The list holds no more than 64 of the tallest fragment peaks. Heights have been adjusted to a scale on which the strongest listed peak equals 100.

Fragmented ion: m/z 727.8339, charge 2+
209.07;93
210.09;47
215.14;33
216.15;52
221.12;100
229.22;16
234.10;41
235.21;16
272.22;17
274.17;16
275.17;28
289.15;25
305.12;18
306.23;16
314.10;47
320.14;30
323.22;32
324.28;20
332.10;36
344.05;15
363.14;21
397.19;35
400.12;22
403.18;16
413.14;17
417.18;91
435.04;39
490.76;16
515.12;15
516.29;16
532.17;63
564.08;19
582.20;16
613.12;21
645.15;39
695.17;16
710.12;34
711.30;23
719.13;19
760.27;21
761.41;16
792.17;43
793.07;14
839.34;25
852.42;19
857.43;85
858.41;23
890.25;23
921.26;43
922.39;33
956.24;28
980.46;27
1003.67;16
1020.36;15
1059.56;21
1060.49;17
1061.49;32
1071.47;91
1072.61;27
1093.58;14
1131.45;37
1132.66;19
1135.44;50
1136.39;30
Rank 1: GYVDVEM(+15.99)IDQNR (prob. 0.99)
Modified residues: oxidation on M7 | Theoretical neutral mass: 1453.6507 Da | Backbone bonds with an ion: 9 of 11 | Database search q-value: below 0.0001 | Protein: Glycine betaine/carnitine/choline transport ATP-binding protein OpuCA (opuCA, O34992) | Measured neutral mass: 1453.653 Da | Residues whose order the peaks leave open: G1-Y2, N11-R12
Ions assigned:
289.15 → y2+
417.18 → y3+
532.17 → y4+
645.15 → y5+
792.17 → y6+
921.26 → y7+
1135.44 → y9+
221.12 → b2+
320.14 → b3+
435.04 → b4+
400.12 → y3-NH3+
515.12 → y4-NH3+
516.29 → b5-H2O+
1020.36 → y8+ or b9-H2O+
793.07 → y6+ 13C
1136.39 → y9+ 13C

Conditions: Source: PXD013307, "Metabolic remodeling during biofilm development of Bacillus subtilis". In terms of species, the sample is from Bacillus subtilis subsp. subtilis NCIB 3610 = ATCC 6051 = DSM 10. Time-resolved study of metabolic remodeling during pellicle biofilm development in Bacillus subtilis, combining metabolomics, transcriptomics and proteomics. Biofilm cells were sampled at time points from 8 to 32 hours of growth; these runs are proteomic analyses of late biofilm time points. Experimental condition: strain: NCIB 3610; material: pellicle biofilm cells; time: 32 h. Cleavage enzyme: trypsin. How were the ions fragmented? By HCD. Fragment masses are of low resolution, good to about 0.5 m/z.